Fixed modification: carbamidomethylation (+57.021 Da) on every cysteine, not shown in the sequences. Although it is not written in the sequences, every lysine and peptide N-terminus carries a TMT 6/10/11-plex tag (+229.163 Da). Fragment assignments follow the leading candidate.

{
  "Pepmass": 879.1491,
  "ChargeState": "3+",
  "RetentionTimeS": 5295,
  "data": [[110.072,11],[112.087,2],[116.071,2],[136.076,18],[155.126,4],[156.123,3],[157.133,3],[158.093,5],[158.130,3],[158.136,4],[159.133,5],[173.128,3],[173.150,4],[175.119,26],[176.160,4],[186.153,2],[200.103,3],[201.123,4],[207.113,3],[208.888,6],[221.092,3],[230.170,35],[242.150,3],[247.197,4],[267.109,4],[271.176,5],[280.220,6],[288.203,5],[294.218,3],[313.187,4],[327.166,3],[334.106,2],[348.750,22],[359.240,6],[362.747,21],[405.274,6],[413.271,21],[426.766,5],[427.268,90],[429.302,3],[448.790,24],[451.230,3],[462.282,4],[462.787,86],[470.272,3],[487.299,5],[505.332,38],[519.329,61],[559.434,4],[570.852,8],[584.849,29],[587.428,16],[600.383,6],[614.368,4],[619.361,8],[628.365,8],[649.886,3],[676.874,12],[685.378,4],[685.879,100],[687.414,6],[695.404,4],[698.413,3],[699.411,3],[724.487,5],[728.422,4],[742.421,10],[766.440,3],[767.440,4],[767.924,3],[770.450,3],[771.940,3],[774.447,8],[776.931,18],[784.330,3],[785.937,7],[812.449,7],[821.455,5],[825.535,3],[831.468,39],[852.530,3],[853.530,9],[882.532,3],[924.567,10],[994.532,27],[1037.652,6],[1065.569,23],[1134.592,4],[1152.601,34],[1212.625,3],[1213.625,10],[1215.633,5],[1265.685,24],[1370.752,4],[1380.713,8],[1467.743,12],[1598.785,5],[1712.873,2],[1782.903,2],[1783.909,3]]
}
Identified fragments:
175.119,y1 +R
288.203,y2 +L
359.240,y3 +A
487.299,y4 +Q
600.383,y5 +I
687.414,y6 +S
774.447,y7 +S
831.468,y8 +G
994.532,y9 +Y
1065.569,y10 +A
1152.601,y11 +S
1265.685,y12 +L
1380.713,y13 +D
1467.743,y14 +S
1598.785,y15 +M
1782.903,y17 +AL
587.428,b1 +K
294.218,b1++
724.487,b2 +H
362.747,b2++
853.530,b3 +E
427.268,b3++
924.567,b4 +A
462.787,b4++
1037.652,b5 +L
519.329,b5++
584.849,b6++ +M
628.365,b7++ +S
1370.752,b8 +D
685.879,b8++
742.421,b9++ +L
785.937,b10++ +S
821.455,b11++ +A
158.093,y1-NH3
271.176,y2-NH3
470.272,y4-NH3
1134.592,y11-H2O
619.361,b7-H2O++
676.874,b8-H2O++
776.931,b10-H2O++
812.449,b11-H2O++
559.434,a1
825.535,a3
173.128,int. LS-CO
200.103,int. QA
201.123,int. LS
221.092,int. YG
242.150,int. IQ
267.109,int. HE
313.187,int. IQA
334.106,int. MSD
451.230,int. HEAL
110.072,H immonium
112.087,R-NH3 immonium
136.076,Y immonium
230.170,cleaved tag
1783.909,y17 M+1
Candidate sequences:
1. KHEALMSDLSAYGSSIQALR (prob. 99%)
Monoisotopic mass: 2634.4205 Da | Precursor mass error: +1.9 ppm | Bonds covered: 19 of 19 | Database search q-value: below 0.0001 | Source protein: Spectrin alpha chain, non-erythrocytic 1 (SPTAN1, Q13813) | Organism: Homo sapiens | Neutral mass: 2634.425 Da

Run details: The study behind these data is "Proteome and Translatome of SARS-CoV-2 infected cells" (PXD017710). The sample analysed here came from Homo sapiens. Protease: trypsin. Fragmentation by HCD; spectra measured on Q Exactive HF.